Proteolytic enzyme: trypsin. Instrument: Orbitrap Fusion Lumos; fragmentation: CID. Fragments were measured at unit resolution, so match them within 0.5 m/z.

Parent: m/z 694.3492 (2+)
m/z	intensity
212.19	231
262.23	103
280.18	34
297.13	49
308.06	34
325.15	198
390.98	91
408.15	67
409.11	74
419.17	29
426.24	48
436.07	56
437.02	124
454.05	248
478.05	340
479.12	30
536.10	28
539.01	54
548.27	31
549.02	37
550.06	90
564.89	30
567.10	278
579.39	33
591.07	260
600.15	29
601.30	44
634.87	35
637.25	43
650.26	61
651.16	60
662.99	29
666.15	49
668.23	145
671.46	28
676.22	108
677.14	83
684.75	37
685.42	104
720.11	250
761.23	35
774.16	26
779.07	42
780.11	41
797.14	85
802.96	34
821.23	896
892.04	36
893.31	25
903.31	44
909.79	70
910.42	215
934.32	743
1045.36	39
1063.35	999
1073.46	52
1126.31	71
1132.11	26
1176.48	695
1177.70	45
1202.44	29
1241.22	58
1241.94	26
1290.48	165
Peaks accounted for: y3 at 390.98; y4 at 478.05; y5 at 591.07; y6 at 720.11; y7 at 821.23; y8 at 934.32; y9 at 1063.35; y10 at 1176.48; y11 at 1290.48; b3 at 325.15; b4 at 454.05; b5 at 567.10; b6 at 668.23; b7 at 797.14; b8 at 910.42; b10 at 1126.31; y9-H2O at 1045.36; b3-NH3 at 308.06; b4-H2O at 436.07; b4-NH3 at 437.02; b5-NH3 at 550.06; b6-H2O at 650.26; b8-NH3 at 893.31; a3 at 297.13; prec-H2O²⁺ at 685.42; y4 isotope at 479.12
Peptide matches: {"PNIEITEISEDK": "99%"}
Modified residues: none
Formula: C59H98N14O24
Calculated monoisotopic mass: 1386.6878 Da
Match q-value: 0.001
Measured neutral mass: 1386.684 Da
Order not fixed by the main ion series: D11-K12